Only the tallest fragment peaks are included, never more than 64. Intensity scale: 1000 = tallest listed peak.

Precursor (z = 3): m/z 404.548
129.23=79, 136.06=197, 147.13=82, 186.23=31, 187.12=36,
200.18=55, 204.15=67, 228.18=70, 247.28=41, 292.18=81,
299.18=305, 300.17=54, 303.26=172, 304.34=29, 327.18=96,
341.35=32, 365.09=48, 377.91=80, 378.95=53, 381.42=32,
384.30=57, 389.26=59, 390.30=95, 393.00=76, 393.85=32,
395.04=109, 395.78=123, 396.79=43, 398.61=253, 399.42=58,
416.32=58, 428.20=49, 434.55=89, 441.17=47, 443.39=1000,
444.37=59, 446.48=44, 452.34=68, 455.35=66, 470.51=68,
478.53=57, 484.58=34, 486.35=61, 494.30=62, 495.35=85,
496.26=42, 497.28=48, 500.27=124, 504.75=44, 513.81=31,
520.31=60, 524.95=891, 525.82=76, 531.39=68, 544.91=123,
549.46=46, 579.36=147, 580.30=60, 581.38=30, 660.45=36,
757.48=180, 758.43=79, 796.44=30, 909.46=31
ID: YYKPEDLVGK
Assignment confidence: near certain, 99%
Runners-up: none
Modifications: none; Formula: C57H86N12O17; Monoisotopic mass: 1210.6234 Da; Bond coverage: 9 of 9; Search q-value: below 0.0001; Neutral mass: 1210.622 Da; Stretches of unproven order: none
Peak labels: 136.06 imm(Y); 147.13 y1; 187.12 y2-NH3; 204.15 y2; 228.18 b3²⁺; 299.18 a2; 303.26 y3; 327.18 b2; 341.35 b5²⁺; 416.32 y4; 443.39 y8²⁺; 524.95 y9²⁺; 531.39 y5; 660.45 y6; 757.48 y7; 758.43 y7 M+1; 796.44 b6; 909.46 b7

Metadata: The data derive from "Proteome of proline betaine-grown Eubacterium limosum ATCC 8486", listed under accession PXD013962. The sample derives from Eubacterium limosum. Sample details: strain: ATCC 8486; material: cells; medium: defined medium with 50 mM proline betaine; treatment: growth substrate proline betaine. The peptides result from digestion with trypsin. Tandem mass spectra were obtained on Orbitrap Fusion. Fragment masses are of low resolution, good to about 0.5 m/z.